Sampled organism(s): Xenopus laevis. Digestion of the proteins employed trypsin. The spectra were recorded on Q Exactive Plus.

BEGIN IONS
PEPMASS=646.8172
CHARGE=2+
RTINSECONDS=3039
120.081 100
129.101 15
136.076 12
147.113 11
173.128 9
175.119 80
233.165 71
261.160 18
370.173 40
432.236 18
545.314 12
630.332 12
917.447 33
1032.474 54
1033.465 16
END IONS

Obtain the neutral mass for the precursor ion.
1291.620 Da, from (m/z − 1.00728) × 2.

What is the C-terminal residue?
That is arginine (R).

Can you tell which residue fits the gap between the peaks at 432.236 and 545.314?
The two peaks differ by 113.078; this matches leucine or isoleucine (L/I), residue mass 113.084.

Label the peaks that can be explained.
- y1, 175.119
- y3, 432.236
- y4, 545.314
- y7, 917.447
- y8, 1032.474
- b2, 261.160
- a2, 233.165
- immonium F, 120.081

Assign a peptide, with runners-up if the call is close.
FLDNEELWAR, high

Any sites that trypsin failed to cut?
Count: 0.